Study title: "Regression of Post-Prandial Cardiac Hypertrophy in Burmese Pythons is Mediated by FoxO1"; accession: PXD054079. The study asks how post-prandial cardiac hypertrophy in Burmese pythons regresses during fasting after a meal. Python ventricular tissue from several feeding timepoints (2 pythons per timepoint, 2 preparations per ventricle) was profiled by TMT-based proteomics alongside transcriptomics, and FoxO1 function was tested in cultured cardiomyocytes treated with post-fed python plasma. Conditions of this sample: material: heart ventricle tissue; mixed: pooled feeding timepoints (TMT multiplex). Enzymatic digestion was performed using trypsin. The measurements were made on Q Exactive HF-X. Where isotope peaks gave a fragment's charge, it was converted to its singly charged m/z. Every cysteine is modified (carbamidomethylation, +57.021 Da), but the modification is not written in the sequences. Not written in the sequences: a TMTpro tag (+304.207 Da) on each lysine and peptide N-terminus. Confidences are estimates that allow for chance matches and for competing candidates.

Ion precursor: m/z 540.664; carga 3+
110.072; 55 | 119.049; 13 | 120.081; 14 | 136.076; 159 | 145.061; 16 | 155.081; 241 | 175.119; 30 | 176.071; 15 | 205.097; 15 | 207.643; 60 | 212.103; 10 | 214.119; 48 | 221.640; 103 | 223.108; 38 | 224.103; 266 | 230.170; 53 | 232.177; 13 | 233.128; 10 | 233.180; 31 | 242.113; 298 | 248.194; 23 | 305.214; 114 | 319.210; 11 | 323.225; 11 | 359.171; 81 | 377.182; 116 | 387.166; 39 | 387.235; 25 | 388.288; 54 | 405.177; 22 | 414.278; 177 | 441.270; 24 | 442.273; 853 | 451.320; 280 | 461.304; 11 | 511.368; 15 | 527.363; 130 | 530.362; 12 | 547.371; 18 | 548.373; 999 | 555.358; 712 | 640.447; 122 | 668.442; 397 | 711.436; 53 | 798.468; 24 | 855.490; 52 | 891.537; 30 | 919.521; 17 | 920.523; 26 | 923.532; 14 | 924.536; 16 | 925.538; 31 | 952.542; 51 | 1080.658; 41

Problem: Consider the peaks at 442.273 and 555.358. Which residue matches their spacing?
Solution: Gap: 113.085 | Match: leucine or isoleucine (L/I) | Residue mass: 113.084

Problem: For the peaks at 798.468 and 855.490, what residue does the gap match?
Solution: For a gap of 57.022, the match is glycine (G), with residue mass 57.021.

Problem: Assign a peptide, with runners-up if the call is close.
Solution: HLLPGSYPK (firm)

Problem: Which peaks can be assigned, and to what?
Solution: immonium H = 110.072, immonium Y = 136.076, int GS = 145.061, int PG = 155.081, b1++ = 221.640, int PGS-H2O = 224.103, int PGS = 242.113, whole tag = 305.214, int PGSY = 405.177, a1+ = 414.278, b1+ = 442.273, y1+ = 451.320, a2+ = 527.363, y2-H2O+ = 530.362, y2+ = 548.373, b2+ = 555.358, a3+ = 640.447, b3+ = 668.442, y3+ = 711.436, y4+ = 798.468, y5+ = 855.490, b6-H2O+ = 891.537, y6+ = 952.542

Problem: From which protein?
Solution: NADH dehydrogenase [ubiquinone] 1 beta subcomplex subunit 8, mitochondrial (NDUFB8, A0A9F5N2U8), residues 113 to 121.

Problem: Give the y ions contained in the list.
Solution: y1, y2, y3, y4, y5 and y6.

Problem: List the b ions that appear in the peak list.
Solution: b1, b2 and b3.